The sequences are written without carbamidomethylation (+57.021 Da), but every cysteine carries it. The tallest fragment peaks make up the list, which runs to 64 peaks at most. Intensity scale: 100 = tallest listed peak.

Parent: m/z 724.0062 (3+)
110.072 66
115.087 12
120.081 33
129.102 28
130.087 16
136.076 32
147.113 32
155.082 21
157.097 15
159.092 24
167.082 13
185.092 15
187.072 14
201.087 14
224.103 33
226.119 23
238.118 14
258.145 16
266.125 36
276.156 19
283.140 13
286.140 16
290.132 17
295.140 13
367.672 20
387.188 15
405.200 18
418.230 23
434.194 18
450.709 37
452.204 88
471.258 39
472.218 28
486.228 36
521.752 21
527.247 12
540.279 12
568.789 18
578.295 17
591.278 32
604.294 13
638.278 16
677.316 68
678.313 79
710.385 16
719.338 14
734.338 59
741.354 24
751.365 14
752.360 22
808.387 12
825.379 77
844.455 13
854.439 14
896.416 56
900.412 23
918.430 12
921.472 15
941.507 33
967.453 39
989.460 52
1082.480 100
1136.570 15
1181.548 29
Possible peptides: {"HQWPQGPSAVDAAFSWEEK": 0.99}
PTMs: none; Elemental formula: C99H136N26O30; Theoretical neutral mass: 2168.9916 Da; Error: +2.4 ppm; Matched intensity: 71%; Cleavages seen: 15 of 18; Organism: Homo sapiens; Observed mass: 2168.997 Da
What each peak is:
147.113: y1 +K
276.156: y2 +E
405.200: y3 +E
591.278: y4 +W
678.313: y5 +S
825.379: y6 +F
896.416: y7 +A
967.453: y8 +A
1082.480: y9 +D
1181.548: y10 +V
266.125: b2 +HQ
452.204: b3 +W
677.316: b5 +PQ
734.338: b6 +G
367.672: b6²⁺
918.430: b8 +PS
989.460: b9 +A
129.102: y1-H2O
130.087: y1-NH3
258.145: y2-H2O
387.188: y3-H2O
434.194: b3-H2O
900.412: b8-H2O
450.709: b8-H2O²⁺
486.228: b9-H2O²⁺
155.082: GP internal
157.097: PS-CO internal
167.082: PS-H2O internal
185.092: PS internal
187.072: DA internal
226.119: PQ internal
283.140: PQG internal
286.140: AVD internal
110.072: Imm-H
120.081: Imm-F
159.092: Imm-W

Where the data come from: Taxonomy: Homo sapiens. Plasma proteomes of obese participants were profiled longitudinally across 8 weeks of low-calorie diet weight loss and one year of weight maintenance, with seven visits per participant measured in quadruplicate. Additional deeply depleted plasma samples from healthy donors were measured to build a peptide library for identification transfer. The sample: material: blood plasma. The fragmentation method was HCD.